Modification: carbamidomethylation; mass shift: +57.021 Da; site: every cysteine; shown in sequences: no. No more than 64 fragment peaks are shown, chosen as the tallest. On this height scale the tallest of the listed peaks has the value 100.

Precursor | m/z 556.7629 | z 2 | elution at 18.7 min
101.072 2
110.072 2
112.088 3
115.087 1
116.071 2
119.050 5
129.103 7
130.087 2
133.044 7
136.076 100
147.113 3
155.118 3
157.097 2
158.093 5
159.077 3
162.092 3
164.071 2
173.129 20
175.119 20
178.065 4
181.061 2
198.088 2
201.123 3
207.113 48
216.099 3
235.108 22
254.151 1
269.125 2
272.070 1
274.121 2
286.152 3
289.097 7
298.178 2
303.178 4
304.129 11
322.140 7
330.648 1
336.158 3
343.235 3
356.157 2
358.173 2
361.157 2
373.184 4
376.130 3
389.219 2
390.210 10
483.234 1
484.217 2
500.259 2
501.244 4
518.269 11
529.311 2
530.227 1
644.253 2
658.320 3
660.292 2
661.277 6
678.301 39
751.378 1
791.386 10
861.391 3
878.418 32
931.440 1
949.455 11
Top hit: YASICQSQR
ID confidence: confident, 99%
PTMs: only the fixed ones
Mass error: +2.9 ppm
Matched intensity: 86%
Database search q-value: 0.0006
Measured neutral mass: 1111.511 Da
Residues whose order the peaks leave open: none
Marked peaks: 101.072 (imm. Q) | 112.088 (imm. R-NH3) | 133.044 (imm. C(cam)) | 136.076 (imm. Y) | 158.093 (y1-NH3) | 159.077 (AS internal) | 173.129 (SI-CO internal) | 175.119 (y1) | 198.088 (QS-H2O internal) | 201.123 (SI internal) | 207.113 (a2) | 216.099 (QS internal) | 235.108 (b2) | 274.121 (IC internal) | 286.152 (y2-NH3) | 289.097 (CQ internal) | 303.178 (y2) | 304.129 (b3-H2O) | 322.140 (b3) | 330.648 (y5-H2O 2+) | 361.157 (SIC internal) | 373.184 (y3-NH3) | 376.130 (CQS internal) | 390.210 (y3) | 500.259 (y4-H2O) | 501.244 (y4-NH3) | 518.269 (y4) | 660.292 (y5-H2O) | 661.277 (y5-NH3) | 678.301 (y5) | 791.386 (y6) | 861.391 (y7-NH3) | 878.418 (y7) | 931.440 (y8-H2O) | 949.455 (y8)

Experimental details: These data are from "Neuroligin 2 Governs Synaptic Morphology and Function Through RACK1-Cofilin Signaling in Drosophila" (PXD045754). The sample analysed here came from Drosophila melanogaster. Sample details: extract: affinity pull-down. The proteins were cleaved with trypsin. Tandem mass spectra were obtained on Q Exactive by means of HCD fragmentation.